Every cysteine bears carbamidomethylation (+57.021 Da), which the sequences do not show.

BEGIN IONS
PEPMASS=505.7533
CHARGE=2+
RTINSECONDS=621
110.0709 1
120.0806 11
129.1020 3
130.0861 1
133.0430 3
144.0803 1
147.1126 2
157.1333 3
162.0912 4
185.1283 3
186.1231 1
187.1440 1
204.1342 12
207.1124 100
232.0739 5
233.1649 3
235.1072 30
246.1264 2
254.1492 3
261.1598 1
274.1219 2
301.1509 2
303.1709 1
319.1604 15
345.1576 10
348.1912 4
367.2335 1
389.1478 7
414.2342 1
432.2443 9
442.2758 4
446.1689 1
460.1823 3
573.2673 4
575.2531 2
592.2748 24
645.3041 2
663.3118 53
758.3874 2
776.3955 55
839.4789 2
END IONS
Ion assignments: 147.1126 [y(1)]; 204.1342 [y(2)]; 319.1604 [y(3)]; 432.2443 [y(4)]; 592.2748 [y(5)]; 663.3118 [y(6)]; 776.3955 [y(7)]; 235.1072 [b(2)]; 348.1912 [b(3)]; 129.1020 [y(1)-H2O]; 130.0861 [y(1)-NH3]; 186.1231 [y(2)-H2O]; 301.1509 [y(3)-H2O]; 414.2342 [y(4)-H2O]; 575.2531 [y(5)-NH3]; 645.3041 [y(6)-H2O]; 758.3874 [y(7)-H2O]; 207.1124 [a(2)]; 157.1333 [internal-LA-CO]; 185.1283 [internal-LA]; 232.0739 [internal-AC]; 233.1649 [internal-FL-CO]; 246.1264 [internal-CL-CO]; 261.1598 [internal-FL]; 274.1219 [internal-CL]; 345.1576 [internal-LAC]; 389.1478 [internal-CLD]; 446.1689 [internal-CLDG]; 460.1823 [internal-ACLD]; 120.0806 [F immonium]; 133.0430 [C(cam) immonium]
Sequence: SFLACLDGK, near certain, 99%
Bond coverage: 7 of 8
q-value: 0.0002
Residues the ladder does not order: S1-F2

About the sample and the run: Peptides were generated by digestion with trypsin. Which instrument? Orbitrap Fusion Lumos.